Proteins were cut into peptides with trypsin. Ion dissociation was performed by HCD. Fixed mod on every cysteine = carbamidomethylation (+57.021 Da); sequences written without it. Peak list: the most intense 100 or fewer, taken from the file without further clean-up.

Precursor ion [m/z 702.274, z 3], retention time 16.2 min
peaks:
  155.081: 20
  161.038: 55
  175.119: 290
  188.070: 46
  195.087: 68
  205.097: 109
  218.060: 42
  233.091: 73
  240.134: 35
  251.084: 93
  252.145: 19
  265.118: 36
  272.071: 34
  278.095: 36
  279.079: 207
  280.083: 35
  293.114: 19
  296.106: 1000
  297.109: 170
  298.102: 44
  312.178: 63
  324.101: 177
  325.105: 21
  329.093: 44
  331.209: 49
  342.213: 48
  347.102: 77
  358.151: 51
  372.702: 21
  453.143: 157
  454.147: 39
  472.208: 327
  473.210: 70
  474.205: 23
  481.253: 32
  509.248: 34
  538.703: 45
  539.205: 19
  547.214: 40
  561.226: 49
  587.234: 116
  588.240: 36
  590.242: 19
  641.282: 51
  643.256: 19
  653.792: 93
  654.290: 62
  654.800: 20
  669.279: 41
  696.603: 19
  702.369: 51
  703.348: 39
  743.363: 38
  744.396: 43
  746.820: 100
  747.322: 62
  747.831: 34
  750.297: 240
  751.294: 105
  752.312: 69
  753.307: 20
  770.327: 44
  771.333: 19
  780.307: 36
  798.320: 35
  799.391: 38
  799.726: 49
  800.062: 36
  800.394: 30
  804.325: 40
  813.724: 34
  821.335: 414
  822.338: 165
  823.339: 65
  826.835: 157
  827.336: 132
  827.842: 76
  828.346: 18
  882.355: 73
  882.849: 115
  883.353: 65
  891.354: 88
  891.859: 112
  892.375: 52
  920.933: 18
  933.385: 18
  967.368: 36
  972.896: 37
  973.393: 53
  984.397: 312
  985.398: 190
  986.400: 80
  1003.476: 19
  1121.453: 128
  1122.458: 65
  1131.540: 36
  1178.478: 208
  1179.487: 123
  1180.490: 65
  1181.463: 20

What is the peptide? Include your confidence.
CYECGEKGHYAYDCHR 99%

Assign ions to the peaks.
- y1, 175.119
- internal GH, 195.087
- internal CG, 218.060
- internal YE-CO, 265.118
- internal YE, 293.114
- a2, 296.106
- a2 M+1, 297.109
- y2, 312.178
- b2, 324.101
- b2 M+1, 325.105
- internal ECG-H2O, 329.093
- internal ECG, 347.102
- internal GHY, 358.151
- b3, 453.143
- b3 M+1, 454.147
- y3, 472.208
- y3 M+1, 473.210
- y8^2+, 561.226
- y4, 587.234
- y4 M+1, 588.240
- y10^2+, 653.792
- y10^2+ M+1, 654.290
- parent-NH3^3+, 696.603
- y12^2+, 746.820
- y12^2+ M+1, 747.322
- y5, 750.297
- y5 M+1, 751.294
- y6, 821.335
- y6 M+1, 822.338
- y6 M+2, 823.339
- y13^2+, 826.835
- y13^2+ M+1, 827.336
- y13^2+ M+2, 827.842
- y13^2+ M+3, 828.346
- y14-H2O^2+, 882.355
- y14-NH3^2+, 882.849
- y14-NH3^2+ M+1, 883.353
- y14^2+, 891.354
- y14^2+ M+1, 891.859
- y7-NH3, 967.368
- y15^2+, 972.896
- y15^2+ M+1, 973.393
- y7, 984.397
- y7 M+1, 985.398
- y7 M+2, 986.400
- y8, 1121.453
- y8 M+1, 1122.458
- y9, 1178.478
- y9 M+1, 1179.487
- y9 M+2, 1180.490

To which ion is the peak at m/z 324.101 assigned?
m/z 324.101, ion b2, the first 2 residues (CY), charge 1+.

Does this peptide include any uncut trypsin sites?
1 missed, following K7.